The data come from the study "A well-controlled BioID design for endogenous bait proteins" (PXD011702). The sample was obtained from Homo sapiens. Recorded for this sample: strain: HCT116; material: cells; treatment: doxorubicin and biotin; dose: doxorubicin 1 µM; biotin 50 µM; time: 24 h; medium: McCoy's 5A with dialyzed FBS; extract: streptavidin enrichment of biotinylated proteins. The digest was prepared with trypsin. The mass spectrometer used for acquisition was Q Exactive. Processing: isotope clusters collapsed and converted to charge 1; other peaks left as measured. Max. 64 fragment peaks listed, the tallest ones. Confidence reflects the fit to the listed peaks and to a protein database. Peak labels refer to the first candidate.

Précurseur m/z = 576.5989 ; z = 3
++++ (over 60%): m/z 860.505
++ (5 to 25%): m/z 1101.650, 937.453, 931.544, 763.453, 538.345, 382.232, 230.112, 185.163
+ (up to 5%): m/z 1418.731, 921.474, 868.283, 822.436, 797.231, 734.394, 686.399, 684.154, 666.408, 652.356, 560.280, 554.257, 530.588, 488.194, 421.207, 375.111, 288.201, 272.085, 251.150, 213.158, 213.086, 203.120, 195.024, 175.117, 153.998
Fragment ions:
y1 +R	175.117
y2 +I	288.201
y4 +HL	538.345
y5 +Q	666.408
y6 +P	763.453
y6++	382.232
y7 +P	860.505
y8 +A	931.544
y10 +GL	1101.650
y12++ +SD	652.356
y13 +D	1418.731
b6	684.154
b7 +L	797.231
b8 +A	868.283
a1	195.024
int(HL)	251.150
int(DSDG)	375.111
int(PPQHLI)	686.399
Putative peptide: C(+119.00)SDSDGLAPPQHLIR
Reliability: 85%
Mods: cysteinylation on C1
Elemental formula: C70H114N22O25S2
Error: -1.1 ppm
Matched intensity: 80%
Bond coverage: 11 of 14
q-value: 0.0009
Species: Homo sapiens
Precursor neutral mass: 1726.775 Da
Order not shown by the fragments: C1-S2, S4-D5, H12-L13